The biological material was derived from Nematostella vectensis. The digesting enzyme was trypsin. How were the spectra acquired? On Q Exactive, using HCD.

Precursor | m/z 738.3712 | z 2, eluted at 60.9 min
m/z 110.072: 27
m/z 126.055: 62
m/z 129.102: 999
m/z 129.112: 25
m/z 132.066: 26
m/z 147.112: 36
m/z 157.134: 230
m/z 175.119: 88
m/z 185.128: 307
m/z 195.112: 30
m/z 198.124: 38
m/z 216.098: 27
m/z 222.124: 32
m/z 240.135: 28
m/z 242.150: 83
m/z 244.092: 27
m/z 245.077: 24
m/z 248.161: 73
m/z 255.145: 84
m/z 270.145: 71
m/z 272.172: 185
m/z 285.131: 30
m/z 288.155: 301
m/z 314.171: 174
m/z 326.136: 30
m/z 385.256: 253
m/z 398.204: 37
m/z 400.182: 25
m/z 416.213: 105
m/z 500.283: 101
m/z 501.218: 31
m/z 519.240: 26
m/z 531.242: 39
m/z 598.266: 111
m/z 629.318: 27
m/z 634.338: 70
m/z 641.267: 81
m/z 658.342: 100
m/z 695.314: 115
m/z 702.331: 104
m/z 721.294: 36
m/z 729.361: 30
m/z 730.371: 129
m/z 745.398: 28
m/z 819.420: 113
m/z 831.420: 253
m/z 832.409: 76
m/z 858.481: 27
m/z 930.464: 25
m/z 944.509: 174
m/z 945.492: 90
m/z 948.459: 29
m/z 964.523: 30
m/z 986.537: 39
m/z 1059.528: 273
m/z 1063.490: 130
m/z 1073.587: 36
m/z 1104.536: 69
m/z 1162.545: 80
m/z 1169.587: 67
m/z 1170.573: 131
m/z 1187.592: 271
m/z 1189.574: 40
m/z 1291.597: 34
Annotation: 147.112 is y1+ +K; 248.161 is y2+ +T; 634.338 is y6+; 819.420 is y8+ +GQ; 948.459 is y9+ +E; 1063.490 is y10+ +D; 1162.545 is y11+ +V; 1291.597 is y12+ +E; 185.128 is b2+ +AL; 314.171 is b3+ +E; 129.102 is y1-H2O+; 157.134 is a2+; 729.361 is precursor-H2O++
ID: ALEVDEGQGSLETK
Reliability: 90%
Monoisotopic mass: 1474.7151 Da
Error: +8.6 ppm
Bonds covered: 8 of 13
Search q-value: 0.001
Source protein: Spastin (v1g144095, A7T395)
Protein's organism: Nematostella vectensis
Measured neutral mass: 1474.728 Da
Order taken from the database: A1-L2, G7-Q8, G9-E12